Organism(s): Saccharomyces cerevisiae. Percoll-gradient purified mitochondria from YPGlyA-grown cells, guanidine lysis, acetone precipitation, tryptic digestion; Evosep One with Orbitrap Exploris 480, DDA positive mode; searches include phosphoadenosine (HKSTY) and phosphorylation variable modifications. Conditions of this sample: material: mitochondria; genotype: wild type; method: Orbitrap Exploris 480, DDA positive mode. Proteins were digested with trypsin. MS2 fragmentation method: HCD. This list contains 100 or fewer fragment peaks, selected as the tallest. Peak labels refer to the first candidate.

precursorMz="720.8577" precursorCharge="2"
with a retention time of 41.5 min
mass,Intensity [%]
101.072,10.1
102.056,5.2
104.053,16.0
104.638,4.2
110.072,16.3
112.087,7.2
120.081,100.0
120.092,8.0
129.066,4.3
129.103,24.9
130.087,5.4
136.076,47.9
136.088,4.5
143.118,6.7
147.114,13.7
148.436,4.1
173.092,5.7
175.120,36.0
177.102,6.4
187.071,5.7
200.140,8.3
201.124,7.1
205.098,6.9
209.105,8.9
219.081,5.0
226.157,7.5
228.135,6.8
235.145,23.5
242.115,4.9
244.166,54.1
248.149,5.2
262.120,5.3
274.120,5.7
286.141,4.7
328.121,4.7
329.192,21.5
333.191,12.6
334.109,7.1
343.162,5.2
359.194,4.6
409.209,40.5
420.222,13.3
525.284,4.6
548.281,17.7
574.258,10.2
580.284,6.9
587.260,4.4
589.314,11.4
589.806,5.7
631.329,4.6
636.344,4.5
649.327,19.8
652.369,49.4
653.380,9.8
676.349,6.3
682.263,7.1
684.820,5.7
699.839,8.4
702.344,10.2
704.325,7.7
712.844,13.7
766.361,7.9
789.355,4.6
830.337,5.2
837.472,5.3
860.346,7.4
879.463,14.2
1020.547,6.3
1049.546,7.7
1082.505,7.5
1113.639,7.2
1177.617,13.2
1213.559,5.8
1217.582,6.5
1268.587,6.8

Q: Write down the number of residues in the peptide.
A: Length: 13 residues.

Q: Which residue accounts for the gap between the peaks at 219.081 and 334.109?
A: The gap equals 115.028 and corresponds to aspartate (D), which has a residue mass of 115.027.

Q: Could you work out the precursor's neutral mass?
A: That works out to 1439.701 Da: (m/z − 1.00728) × 2.

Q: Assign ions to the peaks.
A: immonium M = 104.053 | y1-H2O = 129.103 | y1-NH3 = 130.087 | y1 = 147.114 | b2 = 219.081 | y2-H2O = 226.157 | y2 = 244.166 | b3 = 334.109 | y3 = 359.194 | y6 = 652.369 | b7 = 789.355

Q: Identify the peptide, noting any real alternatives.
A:
- MSDLDNLPPVDPK | confident

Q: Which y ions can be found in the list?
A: y1, y2, y3 and y6.

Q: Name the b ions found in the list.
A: b2, b3 and b7.

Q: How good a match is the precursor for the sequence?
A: The calculated value is m/z 720.8556, and the resulting error is +2.9 ppm.

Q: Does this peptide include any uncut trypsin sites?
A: No site was missed.